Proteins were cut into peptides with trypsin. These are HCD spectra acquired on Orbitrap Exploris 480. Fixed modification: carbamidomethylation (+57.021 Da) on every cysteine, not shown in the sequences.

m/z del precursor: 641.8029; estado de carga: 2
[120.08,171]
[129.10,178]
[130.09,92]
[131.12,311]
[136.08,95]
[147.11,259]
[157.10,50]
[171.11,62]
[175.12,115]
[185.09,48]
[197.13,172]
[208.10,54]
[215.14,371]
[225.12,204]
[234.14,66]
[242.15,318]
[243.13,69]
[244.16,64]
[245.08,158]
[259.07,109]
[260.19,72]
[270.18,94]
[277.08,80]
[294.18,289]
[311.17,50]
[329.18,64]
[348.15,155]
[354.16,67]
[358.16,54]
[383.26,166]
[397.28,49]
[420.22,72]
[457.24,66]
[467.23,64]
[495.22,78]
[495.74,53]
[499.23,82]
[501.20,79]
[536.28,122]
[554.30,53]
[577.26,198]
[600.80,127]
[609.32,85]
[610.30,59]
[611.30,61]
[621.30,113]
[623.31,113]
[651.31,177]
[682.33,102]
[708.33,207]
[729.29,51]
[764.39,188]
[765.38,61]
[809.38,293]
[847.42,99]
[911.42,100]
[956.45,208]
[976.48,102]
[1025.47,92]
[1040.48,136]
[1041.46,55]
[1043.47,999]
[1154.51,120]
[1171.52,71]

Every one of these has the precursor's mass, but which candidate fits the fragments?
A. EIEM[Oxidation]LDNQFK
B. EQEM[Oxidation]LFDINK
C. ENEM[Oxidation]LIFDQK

A. Matches (b and y ions) = 7 for A, 1 for B and 1 for C.

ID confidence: 99%
Ions assigned:
  147.11 y1
  294.18 y2
  536.28 y4
  651.31 y5
  764.39 y6
  911.42 y7
  243.13 b2
  129.10 y1-H2O
  130.09 y1-NH3
  847.42 y7-CH4SO
  225.12 b2-H2O
  354.16 b3-H2O
  501.20 b4-H2O
  215.14 a2
  120.08 immonium F